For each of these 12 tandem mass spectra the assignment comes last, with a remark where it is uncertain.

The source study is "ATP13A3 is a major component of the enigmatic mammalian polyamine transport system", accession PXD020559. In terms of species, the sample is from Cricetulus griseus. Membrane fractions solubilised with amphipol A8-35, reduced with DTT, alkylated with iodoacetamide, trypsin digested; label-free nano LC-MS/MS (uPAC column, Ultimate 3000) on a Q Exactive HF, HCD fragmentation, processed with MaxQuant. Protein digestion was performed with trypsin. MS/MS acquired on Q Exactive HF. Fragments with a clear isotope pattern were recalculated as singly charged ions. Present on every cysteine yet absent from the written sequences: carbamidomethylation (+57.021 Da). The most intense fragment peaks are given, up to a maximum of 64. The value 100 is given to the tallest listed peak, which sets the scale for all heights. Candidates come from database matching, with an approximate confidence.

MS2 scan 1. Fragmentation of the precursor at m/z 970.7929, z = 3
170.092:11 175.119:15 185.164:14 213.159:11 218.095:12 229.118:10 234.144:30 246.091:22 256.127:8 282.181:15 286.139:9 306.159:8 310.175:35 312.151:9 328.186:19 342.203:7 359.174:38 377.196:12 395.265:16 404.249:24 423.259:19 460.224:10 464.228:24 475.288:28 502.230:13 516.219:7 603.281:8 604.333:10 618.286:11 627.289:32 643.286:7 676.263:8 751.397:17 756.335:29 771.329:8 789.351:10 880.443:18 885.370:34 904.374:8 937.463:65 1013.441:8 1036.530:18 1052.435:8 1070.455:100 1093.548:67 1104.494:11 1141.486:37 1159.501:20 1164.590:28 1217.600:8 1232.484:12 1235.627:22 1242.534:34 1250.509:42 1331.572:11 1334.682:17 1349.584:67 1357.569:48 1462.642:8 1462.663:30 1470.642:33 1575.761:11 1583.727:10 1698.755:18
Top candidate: [Gln->pyro-Glu]-QVVIDGETCLLDILDTAGLEEYSAM[Oxidation]R [55%]
Peak assignments: {"b3": 310.175, "b4": 423.259, "a4": 395.265, "a3": 282.181, "y1": 175.119, "y5": 643.286}

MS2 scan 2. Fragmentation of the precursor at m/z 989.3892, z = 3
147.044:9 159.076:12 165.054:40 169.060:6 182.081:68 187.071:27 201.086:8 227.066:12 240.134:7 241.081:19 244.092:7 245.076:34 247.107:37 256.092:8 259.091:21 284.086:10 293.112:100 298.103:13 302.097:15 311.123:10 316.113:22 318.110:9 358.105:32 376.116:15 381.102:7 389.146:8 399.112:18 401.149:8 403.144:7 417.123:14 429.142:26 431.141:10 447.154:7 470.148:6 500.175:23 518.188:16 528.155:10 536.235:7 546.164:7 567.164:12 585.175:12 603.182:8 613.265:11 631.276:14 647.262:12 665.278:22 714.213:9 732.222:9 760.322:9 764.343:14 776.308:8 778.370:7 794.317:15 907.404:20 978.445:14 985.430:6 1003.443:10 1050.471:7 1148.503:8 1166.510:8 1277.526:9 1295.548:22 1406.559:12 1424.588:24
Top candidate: EDMAALEKDYEEVGADSAEGDDEGEEY [90%]
Precursor mass error: +0.1 ppm
Peak assignments: {"y2-H2O": 293.112, "y1": 182.081, "b2": 245.076, "b3-H2O": 358.105, "int. AD": 187.071, "b4-H2O": 429.142, "b12": 1424.588, "b5-H2O": 500.175, "b11": 1295.548, "int. EGE": 316.113, "int. EE": 259.091, "int. EE-H2O": 241.081, "b5": 518.188, "b3": 376.116, "int. EGD": 302.097, "b6": 631.276, "int. EGDD": 417.123, "int. EGE-H2O": 298.103, "b12-H2O": 1406.559, "int. SA": 159.076, "b2-H2O": 227.066, "b6-H2O": 613.265, "int. EGD-H2O": 284.086, "y2": 311.123, "int. DEGE": 431.141, "b9": 1003.443, "b7": 760.322, "int. DMA": 318.110, "b11-H2O": 1277.526, "b10-H2O": 1148.503, "int. DMAA": 389.146, "b10": 1166.510, "int. AE": 201.086, "int. GAD": 244.092, "int. DSAE": 403.144, "int. EKDY": 536.235, "b4": 447.154, "b9-H2O": 985.430}

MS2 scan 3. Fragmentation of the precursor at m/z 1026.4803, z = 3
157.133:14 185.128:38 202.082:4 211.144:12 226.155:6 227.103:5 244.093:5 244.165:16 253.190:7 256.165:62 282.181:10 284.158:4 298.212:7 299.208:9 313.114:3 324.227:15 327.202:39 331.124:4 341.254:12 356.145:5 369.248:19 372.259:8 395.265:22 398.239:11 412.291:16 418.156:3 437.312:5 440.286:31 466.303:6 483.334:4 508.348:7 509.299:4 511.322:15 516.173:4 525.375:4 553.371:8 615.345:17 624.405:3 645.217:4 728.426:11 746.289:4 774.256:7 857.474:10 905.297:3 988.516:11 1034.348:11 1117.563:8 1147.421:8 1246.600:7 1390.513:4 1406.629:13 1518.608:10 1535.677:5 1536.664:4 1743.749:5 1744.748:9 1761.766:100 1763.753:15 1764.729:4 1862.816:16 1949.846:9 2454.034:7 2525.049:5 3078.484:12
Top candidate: LAALALASSENSSTPEECEEMEINEKPK [99%]
Precursor mass error: -0.8 ppm
Peak assignments: {"y14": 1761.766, "b3": 256.165, "int. AALA": 327.202, "b2": 185.128, "b5": 440.286, "b4": 369.248, "y5": 615.345, "a5": 412.291, "y15": 1862.816, "y2": 244.165, "a2": 157.133, "y11": 1406.629, "a4": 341.254, "y6": 728.426, "y8": 988.516, "y7": 857.474, "y16": 1949.846, "y14-NH3": 1744.748, "y3": 372.259, "b6": 553.371, "y9": 1117.563, "y10": 1246.600, "y21": 2454.034, "int. PEECEE": 774.256, "int. LAL": 298.212, "y2-H2O": 226.155, "y22": 2525.049, "int. PEE": 356.145, "y14-H2O": 1743.749, "int. EN": 244.093, "int. PE": 227.103, "y12": 1535.677, "int. NS": 202.082, "int. SEN": 331.124, "int. PEEC": 516.173, "int. PEECE": 645.217, "a6": 525.375, "int. SEN-H2O": 313.114, "int. SSEN": 418.156, "b7": 624.405}

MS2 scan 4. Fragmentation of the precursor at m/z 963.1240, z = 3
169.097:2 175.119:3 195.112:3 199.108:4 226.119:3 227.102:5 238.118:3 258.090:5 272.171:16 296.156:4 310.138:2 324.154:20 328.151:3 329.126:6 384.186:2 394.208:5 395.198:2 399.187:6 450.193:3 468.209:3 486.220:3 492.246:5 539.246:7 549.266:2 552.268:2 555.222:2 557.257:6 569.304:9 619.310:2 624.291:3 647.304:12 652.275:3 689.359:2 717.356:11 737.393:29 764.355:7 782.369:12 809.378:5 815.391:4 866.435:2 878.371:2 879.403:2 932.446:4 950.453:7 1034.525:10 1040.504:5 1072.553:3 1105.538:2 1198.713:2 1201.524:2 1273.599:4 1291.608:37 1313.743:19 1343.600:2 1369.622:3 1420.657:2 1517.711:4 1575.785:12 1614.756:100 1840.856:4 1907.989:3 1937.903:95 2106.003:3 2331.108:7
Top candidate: ASPTEAPGAPAPPEPPEPCAPEPAPAEPR [99%]
Precursor mass error: +0.3 ppm
Peak assignments: {"y15": 1614.756, "y18": 1937.903, "y12": 1291.608, "y7": 737.393, "int. PPE": 324.154, "y2": 272.171, "int. PPEPPE": 647.304, "b9": 782.369, "y10": 1034.525, "y5": 569.304, "b6-H2O": 539.246, "b9-H2O": 764.355, "b11": 950.453, "y23": 2331.108, "int. PTEA": 399.187, "int. PCA": 329.126, "b6": 557.257, "int. PE": 227.102, "int. PAPPE": 492.246, "int. PGAPA": 394.208, "int. PC": 258.090, "b14": 1273.599, "y14": 1517.711, "int. PT": 199.108, "y17": 1840.856, "b11-H2O": 932.446, "int. APG": 226.119, "int. PPEPCA": 652.275, "y20": 2106.003, "int. PTE": 328.151, "b5": 486.220, "y1": 175.119, "b5-H2O": 468.209, "int. PP": 195.112, "b3-H2O": 238.118, "int. PEPCA": 555.222, "int. PTE-H2O": 310.138, "y13": 1420.657, "int. AP": 169.097, "y3-NH3": 384.186, "y8": 866.435}

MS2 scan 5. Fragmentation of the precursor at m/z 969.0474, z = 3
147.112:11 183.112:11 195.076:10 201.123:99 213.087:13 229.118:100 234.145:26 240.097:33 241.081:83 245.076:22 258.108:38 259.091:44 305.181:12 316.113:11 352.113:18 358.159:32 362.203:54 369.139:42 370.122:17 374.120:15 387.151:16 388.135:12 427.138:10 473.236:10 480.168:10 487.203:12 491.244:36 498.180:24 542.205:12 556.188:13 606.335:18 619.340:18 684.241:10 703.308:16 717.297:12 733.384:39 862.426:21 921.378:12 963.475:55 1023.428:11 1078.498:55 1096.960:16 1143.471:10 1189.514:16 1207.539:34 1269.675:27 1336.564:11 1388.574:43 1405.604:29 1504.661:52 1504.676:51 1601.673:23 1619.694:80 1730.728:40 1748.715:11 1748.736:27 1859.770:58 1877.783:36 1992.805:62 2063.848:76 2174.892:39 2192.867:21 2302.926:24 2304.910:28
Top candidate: EVEEFSEDDDDDESDDSEAEKQSQK [60%]
Peak assignments: {"b2": 229.118, "a2": 201.123, "y3": 362.203, "b3": 358.159, "b4": 487.203, "y1": 147.112, "y4-NH3": 473.236}

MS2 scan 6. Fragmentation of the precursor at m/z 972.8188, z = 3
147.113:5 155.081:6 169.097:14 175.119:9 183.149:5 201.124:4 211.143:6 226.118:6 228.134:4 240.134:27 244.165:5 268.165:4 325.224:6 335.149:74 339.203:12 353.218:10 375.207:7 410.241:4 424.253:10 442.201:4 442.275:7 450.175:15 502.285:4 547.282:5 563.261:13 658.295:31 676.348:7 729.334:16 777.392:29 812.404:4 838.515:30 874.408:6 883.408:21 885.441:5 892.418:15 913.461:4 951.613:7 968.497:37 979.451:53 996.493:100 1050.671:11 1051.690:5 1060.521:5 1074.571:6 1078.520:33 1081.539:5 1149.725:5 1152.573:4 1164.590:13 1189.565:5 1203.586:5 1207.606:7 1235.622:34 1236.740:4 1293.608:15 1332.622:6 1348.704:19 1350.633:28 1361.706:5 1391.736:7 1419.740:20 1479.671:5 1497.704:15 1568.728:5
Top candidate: RMPGTDAPGIPAALAFGSQVSDTLLDCR [99%]
Precursor mass error: +2.6 ppm
Peak assignments: {"b10": 996.493, "y2": 335.149, "y8": 979.451, "a10": 968.497, "b13": 1235.622, "y9": 1078.520, "b6": 658.295, "y6": 777.392, "y12": 1350.633, "int. PAA": 240.134, "b9": 883.408, "b15": 1419.740, "b14": 1348.704, "b7": 729.334, "y7": 892.418, "y11": 1293.608, "y13": 1497.704, "y3": 450.175, "int. AP": 169.097, "b12": 1164.590, "y4": 563.261, "int. APGI": 339.203, "int. IPAA": 353.218, "int. PAALA": 424.253, "y1": 175.119, "a15": 1391.736, "y5": 676.348, "int. PG": 155.081, "int. IP": 211.143, "y7-H2O": 874.408, "int. APG": 226.118, "y12-H2O": 1332.622, "int. IP-CO": 183.149, "b11²⁺": 547.282, "y14": 1568.728, "int. PGI": 268.165, "int. QV": 228.134}

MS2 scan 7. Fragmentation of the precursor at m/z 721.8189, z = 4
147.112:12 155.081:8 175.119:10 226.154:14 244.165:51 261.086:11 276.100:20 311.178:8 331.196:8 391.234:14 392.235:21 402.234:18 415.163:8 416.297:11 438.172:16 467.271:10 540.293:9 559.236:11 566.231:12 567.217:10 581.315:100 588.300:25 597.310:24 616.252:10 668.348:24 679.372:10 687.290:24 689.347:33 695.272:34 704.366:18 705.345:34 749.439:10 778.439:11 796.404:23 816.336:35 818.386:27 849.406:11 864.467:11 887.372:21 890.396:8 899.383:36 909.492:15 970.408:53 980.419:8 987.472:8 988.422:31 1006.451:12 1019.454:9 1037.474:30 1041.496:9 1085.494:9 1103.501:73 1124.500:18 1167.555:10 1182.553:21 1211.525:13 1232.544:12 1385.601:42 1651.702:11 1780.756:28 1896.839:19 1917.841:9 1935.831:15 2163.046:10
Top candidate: KDEGEGAEATVGAGDHQEPGMETGESAPK [99%]
Precursor mass error: +0.0 ppm
Peak assignments: {"y11": 1103.501, "b10-H2O": 970.408, "y2": 244.165, "y18²⁺": 899.383, "b8": 816.336, "y7": 689.347, "b10": 988.422, "y18-NH3": 1780.756, "y8": 818.386, "y6": 588.300, "b7": 687.290, "b9": 887.372, "y19": 1896.839, "y4": 402.234, "int. GDHQ": 438.172, "b20": 1935.831, "y2-H2O": 226.154, "y10": 1006.451, "y12": 1232.544, "y1": 147.112, "y16-H2O": 1651.702, "b5": 559.236, "b6": 616.252, "y11-H2O": 1085.494, "int. PG": 155.081, "int. EPGM": 415.163}

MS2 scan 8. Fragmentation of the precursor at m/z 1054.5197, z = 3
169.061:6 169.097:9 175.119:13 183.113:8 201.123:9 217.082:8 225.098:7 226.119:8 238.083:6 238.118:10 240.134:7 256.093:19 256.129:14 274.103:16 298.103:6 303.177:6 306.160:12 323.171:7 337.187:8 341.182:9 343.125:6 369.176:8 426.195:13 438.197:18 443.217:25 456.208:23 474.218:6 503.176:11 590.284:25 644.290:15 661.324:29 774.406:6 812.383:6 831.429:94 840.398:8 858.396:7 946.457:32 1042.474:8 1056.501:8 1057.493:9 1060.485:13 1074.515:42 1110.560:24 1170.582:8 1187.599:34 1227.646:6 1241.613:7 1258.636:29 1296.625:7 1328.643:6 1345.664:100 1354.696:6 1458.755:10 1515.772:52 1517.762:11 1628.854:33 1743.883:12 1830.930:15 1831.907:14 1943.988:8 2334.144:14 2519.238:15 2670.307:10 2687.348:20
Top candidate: EGSLSPASVSSDTLSDLGISALQDGLAFHMR [99%]
Precursor mass error: +0.8 ppm
Peak assignments: {"y12": 1345.664, "y7": 831.429, "y14": 1515.772, "y9": 1074.515, "y10": 1187.599, "y15": 1628.854, "y8": 946.457, "y11": 1258.636, "y5": 661.324, "y4": 590.284, "y3": 443.217, "b5-H2O": 456.208, "b3-H2O": 256.093, "b3": 274.103, "y17": 1830.930, "int. SPA": 256.129, "y22": 2334.144, "y3-NH3": 426.195, "y1": 175.119, "y16": 1743.883, "y2": 306.160, "int. SPA-H2O": 238.118, "y13": 1458.755, "y26-H2O": 2670.307, "y9-NH3": 1057.493, "int. SL": 201.123, "int. PA": 169.097, "y18": 1943.988, "y10-NH3": 1170.582, "int. SL-H2O": 183.113, "y9-H2O": 1056.501, "int. DT": 217.082, "b4-H2O": 369.176, "y11-NH3": 1241.613, "b5": 474.218, "y12-NH3": 1328.643, "b2-H2O": 169.061, "y6": 774.406}

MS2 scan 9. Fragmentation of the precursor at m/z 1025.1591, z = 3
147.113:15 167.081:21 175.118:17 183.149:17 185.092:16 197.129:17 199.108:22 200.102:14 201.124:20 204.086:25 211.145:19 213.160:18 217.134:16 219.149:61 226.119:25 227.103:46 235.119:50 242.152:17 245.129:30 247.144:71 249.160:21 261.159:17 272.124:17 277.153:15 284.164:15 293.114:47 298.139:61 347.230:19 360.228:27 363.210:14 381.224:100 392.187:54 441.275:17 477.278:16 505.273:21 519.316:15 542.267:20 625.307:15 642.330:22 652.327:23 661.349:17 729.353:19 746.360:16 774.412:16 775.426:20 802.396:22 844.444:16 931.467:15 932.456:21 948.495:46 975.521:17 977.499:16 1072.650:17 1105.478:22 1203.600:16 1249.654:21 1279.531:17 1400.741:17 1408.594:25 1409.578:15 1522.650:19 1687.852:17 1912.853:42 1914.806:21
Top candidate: VFLYEVLPEAPFFLECNSFTSSDPHK [90%]
Precursor mass error: -0.8 ppm
Peak assignments: {"y3": 381.224, "b2": 247.144, "int. PEA": 298.139, "a2": 219.149, "y16": 1912.853, "b3": 360.228, "y11": 1279.531, "y1": 147.113}

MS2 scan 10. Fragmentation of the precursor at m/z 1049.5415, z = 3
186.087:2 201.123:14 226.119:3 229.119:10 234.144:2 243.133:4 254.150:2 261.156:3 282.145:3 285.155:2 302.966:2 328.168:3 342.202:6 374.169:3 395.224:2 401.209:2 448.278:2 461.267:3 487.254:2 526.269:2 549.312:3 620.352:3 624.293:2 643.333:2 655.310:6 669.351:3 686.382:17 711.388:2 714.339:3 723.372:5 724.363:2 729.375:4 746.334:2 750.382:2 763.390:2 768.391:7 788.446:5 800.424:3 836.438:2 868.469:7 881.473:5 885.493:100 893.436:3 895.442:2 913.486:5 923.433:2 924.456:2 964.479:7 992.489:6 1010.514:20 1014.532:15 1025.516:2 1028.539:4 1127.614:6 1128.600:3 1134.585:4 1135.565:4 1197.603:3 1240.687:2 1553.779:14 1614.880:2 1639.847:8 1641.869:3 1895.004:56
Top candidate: AFLEYVAESLEPPSPFELLEPPAAGGFLR [90%]
Precursor mass error: +0.5 ppm
Peak assignments: {"y9": 885.493, "y18": 1895.004, "y10": 1014.532, "int. SL": 201.123, "y9-NH3": 868.469, "int. PPSPFE": 655.310, "b9-H2O": 992.489, "y11": 1127.614, "b6": 723.372, "y8": 788.446, "int. PFELLE": 729.375, "int. LE": 243.133, "int. PFE": 374.169, "y6": 620.352, "int. PPS": 282.145, "y5": 549.312, "int. AGG": 186.087, "b8": 923.433, "y12": 1240.687, "b5": 624.293, "int. PFEL": 487.254}

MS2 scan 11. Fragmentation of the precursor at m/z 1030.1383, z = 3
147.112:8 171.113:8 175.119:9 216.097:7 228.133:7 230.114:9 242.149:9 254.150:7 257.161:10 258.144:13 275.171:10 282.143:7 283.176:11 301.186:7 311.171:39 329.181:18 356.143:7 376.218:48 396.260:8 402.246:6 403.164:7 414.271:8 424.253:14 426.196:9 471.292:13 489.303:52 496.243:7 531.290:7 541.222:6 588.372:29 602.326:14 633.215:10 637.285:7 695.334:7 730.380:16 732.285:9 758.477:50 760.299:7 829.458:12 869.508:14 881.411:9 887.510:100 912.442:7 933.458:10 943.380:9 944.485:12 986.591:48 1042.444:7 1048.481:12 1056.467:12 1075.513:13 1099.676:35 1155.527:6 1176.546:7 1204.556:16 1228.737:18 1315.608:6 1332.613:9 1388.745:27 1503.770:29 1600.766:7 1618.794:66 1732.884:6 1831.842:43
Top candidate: LQPLPSCEACTPPSPEEVQSWAQSFDK [60%]
Peak assignments: {"y16": 1831.842, "b2": 242.149, "y7": 881.411, "y1": 147.112, "y6": 695.334, "y4": 496.243}

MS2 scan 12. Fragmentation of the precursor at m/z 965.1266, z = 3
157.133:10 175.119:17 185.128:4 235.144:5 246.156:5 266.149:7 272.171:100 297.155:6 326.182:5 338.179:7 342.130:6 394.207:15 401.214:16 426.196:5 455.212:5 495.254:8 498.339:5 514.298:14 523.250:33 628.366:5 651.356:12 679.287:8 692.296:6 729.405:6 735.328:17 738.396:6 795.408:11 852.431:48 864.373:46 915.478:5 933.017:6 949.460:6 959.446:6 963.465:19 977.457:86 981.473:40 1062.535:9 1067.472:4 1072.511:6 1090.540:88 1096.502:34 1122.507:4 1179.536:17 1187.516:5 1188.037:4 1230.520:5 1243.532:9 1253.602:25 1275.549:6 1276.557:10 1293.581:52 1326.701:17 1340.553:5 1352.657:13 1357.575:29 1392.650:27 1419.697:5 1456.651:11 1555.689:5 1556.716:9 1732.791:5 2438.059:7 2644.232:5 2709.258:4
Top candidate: ALPPAQEPDEILYVNM[Oxidation]DEGGSHLEPR [99%]
Precursor mass error: -0.7 ppm
Peak assignments: {"y2": 272.171, "y12-CH4SO": 1293.581, "y8": 852.431, "y9": 981.473, "y10": 1096.502, "int. PPAQE": 523.250, "y12": 1357.575, "y13-CH4SO": 1392.650, "y9-H2O": 963.465, "y1": 175.119, "y11-CH4SO": 1179.536, "y3": 401.214, "int. PPAQ": 394.207, "y4": 514.298, "y5": 651.356, "y13": 1456.651, "y7": 795.408, "a2": 157.133, "y11": 1243.532, "y12²⁺": 679.287, "int. SHL": 338.179, "int. PPA": 266.149, "int. EPD": 342.130, "p-NH3³⁺": 959.446, "int. PAQ": 297.155, "y6": 738.396, "int. PAQE": 426.196, "y15": 1732.791, "y12-NH3": 1340.553, "int. PDEI": 455.212, "y5²⁺": 326.182, "b2": 185.128, "y24": 2709.258}